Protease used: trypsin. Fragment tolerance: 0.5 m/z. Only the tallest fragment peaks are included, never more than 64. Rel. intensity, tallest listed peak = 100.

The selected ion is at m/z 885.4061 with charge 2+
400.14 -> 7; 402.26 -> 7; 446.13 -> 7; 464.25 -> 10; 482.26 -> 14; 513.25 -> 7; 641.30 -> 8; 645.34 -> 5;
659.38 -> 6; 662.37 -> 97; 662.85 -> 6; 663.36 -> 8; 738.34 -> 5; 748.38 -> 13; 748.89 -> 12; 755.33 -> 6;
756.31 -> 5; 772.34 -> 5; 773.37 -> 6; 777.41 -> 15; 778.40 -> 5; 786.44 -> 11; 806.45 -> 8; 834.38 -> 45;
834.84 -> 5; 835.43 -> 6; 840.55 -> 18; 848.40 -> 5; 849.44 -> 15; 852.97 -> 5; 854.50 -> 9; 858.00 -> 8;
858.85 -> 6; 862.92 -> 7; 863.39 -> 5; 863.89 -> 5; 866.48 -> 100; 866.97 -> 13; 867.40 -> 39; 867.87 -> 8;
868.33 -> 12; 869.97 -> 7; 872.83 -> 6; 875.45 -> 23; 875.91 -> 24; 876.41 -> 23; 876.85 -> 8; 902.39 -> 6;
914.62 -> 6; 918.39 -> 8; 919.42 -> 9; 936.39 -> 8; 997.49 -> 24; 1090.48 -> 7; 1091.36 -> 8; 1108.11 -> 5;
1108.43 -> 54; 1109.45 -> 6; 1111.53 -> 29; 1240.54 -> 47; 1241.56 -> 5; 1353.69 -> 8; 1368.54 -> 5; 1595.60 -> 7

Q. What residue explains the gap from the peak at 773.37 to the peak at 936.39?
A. A gap of 163.02 fits tyrosine (Y), residue mass 163.06.

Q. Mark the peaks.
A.
y3 402.26
y5 662.37
y6 777.41
y7 834.38
y8 997.49
y9 1111.53
y10 1240.54
y11 1353.69
y14(2+) 806.45
y15(2+) 834.84
b7 659.38
b8 773.37
b9 936.39
b11 1108.43
b13 1368.54
b15 1595.60
y5-NH3 645.34
b5-NH3 400.14
b6-NH3 513.25
b7-H2O 641.30
b8-H2O 755.33
b9-H2O 918.39
b9-NH3 919.42
b11-H2O 1090.48
b11-NH3 1091.36
p-H2O(2+) 876.41
y6 isotope 778.40
b11 isotope 1109.45
y10 isotope 1241.56

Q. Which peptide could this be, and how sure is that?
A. TGSGNIENYGDPYQVR (confident, 99%)

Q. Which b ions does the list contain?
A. b7, b8, b9, b11, b13 and b15.

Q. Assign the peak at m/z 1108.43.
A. m/z 1108.43 is b11: the first 11 residues (TGSGNIENYGD), charge 1+.